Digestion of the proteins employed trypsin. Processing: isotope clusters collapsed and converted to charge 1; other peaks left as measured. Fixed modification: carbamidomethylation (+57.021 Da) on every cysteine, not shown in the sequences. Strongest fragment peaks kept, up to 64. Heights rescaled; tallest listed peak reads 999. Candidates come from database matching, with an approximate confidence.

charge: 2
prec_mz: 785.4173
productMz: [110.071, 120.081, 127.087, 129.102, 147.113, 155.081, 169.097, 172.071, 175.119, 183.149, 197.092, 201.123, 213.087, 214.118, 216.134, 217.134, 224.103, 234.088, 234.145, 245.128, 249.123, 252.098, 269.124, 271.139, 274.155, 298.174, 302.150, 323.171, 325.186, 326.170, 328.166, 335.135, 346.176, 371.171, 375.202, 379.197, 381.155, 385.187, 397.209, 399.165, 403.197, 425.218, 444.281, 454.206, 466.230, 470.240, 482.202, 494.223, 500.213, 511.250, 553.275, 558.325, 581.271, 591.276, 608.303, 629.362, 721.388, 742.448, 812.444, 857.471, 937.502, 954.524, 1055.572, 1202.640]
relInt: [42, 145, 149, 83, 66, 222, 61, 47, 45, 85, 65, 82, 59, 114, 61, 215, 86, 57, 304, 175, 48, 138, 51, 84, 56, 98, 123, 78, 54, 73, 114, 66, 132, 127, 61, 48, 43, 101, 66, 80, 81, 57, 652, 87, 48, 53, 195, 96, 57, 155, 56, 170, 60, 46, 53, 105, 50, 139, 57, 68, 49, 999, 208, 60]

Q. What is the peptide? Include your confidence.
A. VNGPFTPDLANPISK
Certainty: 0.99

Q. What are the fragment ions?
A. 147.113 is y1; 234.145 is y2; 444.281 is y4; 558.325 is y5; 629.362 is y6; 742.448 is y7; 857.471 is y8; 954.524 is y9; 1055.572 is y10; 1202.640 is y11; 214.118 is b2; 271.139 is b3; 129.102 is y1-H2O; 216.134 is y2-H2O; 937.502 is y9-NH3; 197.092 is b2-NH3; 127.087 is internal-GP-CO; 155.081 is internal-GP; 172.071 is internal-NG; 201.123 is internal-IS; 213.087 is internal-PD; 217.134 is internal-PF-CO; 245.128 is internal-PF; 249.123 is internal-FT; 269.124 is internal-NGP; 298.174 is internal-PIS; 302.150 is internal-GPF; 325.186 is internal-NPI; 326.170 is internal-PDL; 328.166 is internal-PFT-H2O; 346.176 is internal-PFT; 397.209 is internal-PDLA; 403.197 is internal-GPFT; 511.250 is internal-PDLAN; 608.303 is internal-PDLANP; 120.081 is imm. F